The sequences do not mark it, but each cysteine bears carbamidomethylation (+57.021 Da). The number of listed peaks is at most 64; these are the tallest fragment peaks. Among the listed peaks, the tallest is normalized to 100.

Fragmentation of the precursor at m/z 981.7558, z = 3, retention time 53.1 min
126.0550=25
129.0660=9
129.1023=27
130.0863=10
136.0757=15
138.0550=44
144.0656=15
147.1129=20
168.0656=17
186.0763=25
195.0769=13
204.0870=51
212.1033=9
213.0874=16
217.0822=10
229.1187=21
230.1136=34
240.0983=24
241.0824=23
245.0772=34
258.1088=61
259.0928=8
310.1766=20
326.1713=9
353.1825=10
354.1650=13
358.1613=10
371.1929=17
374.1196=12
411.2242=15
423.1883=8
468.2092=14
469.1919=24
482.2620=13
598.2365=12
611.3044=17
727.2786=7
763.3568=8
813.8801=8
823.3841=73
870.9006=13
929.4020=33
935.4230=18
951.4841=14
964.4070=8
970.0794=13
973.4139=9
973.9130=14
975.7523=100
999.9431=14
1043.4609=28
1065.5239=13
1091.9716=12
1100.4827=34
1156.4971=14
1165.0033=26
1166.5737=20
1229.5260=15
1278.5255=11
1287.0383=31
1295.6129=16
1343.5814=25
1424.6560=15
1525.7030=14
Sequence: QEIDEENSEENTTEETNKPDEATYK (secure, 99%)
Formula: C119H183N31O56
Theoretical neutral mass: 2942.2425 Da
Backbone bonds with an ion: 22 of 24
Organism: Bombyx mori
Labelled peaks: 147.11 = y1, 310.18 = y2, 411.22 = y3, 482.26 = y4, 611.30 = y5, 823.38 = y7, 951.48 = y8, 1065.52 = y9, 1166.57 = y10, 1295.61 = y11, 1424.66 = y12, 1525.70 = y13, 763.36 = y13^2+, 813.88 = y14^2+, 870.90 = y15^2+, 935.42 = y16^2+, 999.94 = y17^2+, 1043.46 = y18^2+, 1100.48 = y19^2+, 1165.00 = y20^2+, 1229.53 = y21^2+, 1287.04 = y22^2+, 1343.58 = y23^2+, 258.11 = b2, 371.19 = b3, 129.10 = y1-18, 130.09 = y1-17, 1091.97 = y19-17^2+, 1156.50 = y20-17^2+, 1278.53 = y22-17^2+, 240.10 = b2-18, 241.08 = b2-17, 353.18 = b3-18, 354.17 = b3-17, 468.21 = b4-18, 469.19 = b4-17, 598.24 = b5-17, 727.28 = b6-17, 230.11 = a2, 975.75 = parent-18^3+, 213.09 = PD internal, 217.08 = SE internal, 229.12 = ID internal, 245.08 = DE internal, 259.09 = EE internal, 358.16 = EID internal, 374.12 = DEE internal, 136.08 = imm(Y)

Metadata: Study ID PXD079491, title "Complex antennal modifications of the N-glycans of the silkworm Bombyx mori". Species: Bombyx mori. Proteolysis: trypsin. Precursors were fragmented using HCD; instrument: Q Exactive HF.